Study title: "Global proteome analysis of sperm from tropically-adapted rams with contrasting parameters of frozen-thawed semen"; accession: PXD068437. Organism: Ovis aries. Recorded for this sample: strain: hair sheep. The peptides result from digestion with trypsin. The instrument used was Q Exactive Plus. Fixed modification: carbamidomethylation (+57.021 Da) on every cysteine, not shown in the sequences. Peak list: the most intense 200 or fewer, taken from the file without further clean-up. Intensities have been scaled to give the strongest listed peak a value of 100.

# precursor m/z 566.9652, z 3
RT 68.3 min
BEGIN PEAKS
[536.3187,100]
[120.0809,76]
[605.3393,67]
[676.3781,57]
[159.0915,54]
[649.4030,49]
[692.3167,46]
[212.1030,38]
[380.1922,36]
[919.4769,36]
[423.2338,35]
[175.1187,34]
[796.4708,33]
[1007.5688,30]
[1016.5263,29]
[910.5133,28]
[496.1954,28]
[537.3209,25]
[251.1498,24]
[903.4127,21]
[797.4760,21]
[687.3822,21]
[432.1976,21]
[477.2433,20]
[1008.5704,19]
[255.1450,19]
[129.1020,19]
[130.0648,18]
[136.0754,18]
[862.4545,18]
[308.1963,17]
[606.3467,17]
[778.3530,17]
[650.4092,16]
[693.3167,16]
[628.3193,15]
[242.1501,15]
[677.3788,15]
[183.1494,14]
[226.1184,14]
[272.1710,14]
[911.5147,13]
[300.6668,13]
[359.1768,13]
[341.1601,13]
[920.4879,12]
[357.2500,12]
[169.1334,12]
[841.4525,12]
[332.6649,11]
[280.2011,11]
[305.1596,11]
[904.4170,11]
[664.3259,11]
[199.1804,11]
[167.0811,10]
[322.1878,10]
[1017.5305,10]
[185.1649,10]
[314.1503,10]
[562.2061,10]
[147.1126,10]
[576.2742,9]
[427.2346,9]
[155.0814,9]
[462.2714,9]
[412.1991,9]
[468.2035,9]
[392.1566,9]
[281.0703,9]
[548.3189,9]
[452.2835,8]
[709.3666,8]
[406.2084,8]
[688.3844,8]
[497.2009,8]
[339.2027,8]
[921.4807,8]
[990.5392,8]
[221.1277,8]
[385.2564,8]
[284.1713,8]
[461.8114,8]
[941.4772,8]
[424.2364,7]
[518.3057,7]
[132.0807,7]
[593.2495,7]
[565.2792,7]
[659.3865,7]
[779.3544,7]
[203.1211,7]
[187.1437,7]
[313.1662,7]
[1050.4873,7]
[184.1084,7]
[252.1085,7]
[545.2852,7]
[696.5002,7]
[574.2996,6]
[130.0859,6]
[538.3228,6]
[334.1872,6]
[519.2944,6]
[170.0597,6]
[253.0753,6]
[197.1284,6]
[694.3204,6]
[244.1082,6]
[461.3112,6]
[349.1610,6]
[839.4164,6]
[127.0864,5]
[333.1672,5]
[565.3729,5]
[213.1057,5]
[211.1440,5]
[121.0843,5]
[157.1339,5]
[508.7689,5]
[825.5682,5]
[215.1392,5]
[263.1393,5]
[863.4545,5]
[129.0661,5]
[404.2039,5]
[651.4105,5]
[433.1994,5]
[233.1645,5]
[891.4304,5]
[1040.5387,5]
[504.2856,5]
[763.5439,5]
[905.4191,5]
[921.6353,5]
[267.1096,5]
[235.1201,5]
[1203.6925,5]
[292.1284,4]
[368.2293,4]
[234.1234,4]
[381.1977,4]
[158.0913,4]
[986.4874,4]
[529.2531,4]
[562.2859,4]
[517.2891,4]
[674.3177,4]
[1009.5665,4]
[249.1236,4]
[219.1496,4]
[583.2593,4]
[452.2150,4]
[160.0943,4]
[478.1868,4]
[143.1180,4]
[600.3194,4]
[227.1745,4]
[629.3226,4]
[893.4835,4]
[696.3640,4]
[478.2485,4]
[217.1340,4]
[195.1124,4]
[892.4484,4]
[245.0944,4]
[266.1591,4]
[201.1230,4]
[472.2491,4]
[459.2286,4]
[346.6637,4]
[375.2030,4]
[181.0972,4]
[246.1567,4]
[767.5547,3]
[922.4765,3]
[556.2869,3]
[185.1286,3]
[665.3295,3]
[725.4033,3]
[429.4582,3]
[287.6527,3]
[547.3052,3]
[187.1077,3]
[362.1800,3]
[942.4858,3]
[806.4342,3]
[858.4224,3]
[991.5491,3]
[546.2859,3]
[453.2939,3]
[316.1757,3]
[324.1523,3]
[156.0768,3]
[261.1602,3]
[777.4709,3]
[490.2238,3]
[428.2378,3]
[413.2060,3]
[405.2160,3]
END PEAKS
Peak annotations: y1 at 175.1187, y2 at 322.1878, y3 at 423.2338, y4 at 536.3187, y5 at 649.4030, y6 at 796.4708, y7 at 910.5133, y8 at 1007.5688, y8²⁺ at 504.2856, y10 at 1203.6925, b2 at 245.0944, b4 at 496.1954, b5 at 593.2495, b6 at 692.3167, b6²⁺ at 346.6637, b8 at 903.4127, b8²⁺ at 452.2150, b9 at 1050.4873, y1-NH3 at 158.0913, y2-NH3 at 305.1596, y3-NH3 at 406.2084, y4-H2O at 518.3057, y4-NH3 at 519.2944, y7-NH3 at 893.4835, y8-NH3 at 990.5392, b2-CH4SO at 181.0972, b4-CH4SO at 432.1976, b4-H2O at 478.1868, b5-CH4SO at 529.2531, b6-CH4SO at 628.3193, b8-CH4SO at 839.4164, b9-CH4SO at 986.4874, a4 at 468.2035, a6 at 664.3259, internal-HPV at 334.1872, internal-PNH at 349.1610, internal-NFL at 375.2030, internal-PNHPV at 545.2852, immonium F at 120.0809, immonium F M+1 at 121.0843, y3 M+1 at 424.2364, b4-CH4SO M+1 at 433.1994, b4 M+1 at 497.2009, y4 M+1 at 537.3209, y4 M+2 at 538.3228, internal-PNHPV M+1 at 546.2859, b6-CH4SO M+1 at 629.3226, y5 M+1 at 650.4092, y5 M+2 at 651.4105, a6 M+1 at 665.3295, b6 M+1 at 693.3167, b6 M+2 at 694.3204, y6 M+1 at 797.4760, b8 M+1 at 904.4170, b8 M+2 at 905.4191, y7 M+1 at 911.5147, y8-NH3 M+1 at 991.5491, y8 M+1 at 1008.5704, y8 M+2 at 1009.5665
Match: M[+15.9949]PNHPVPNFLLTFR (probable)
Modified residues: oxidation on M1; Chemical formula: C79H119N21O19S; Theoretical neutral mass: 1697.8712 Da; Precursor error: +1.5 ppm; Protein match: CUB domain-containing protein (JEQ12_011725, A0A836CSK9); Protein positions: 236-249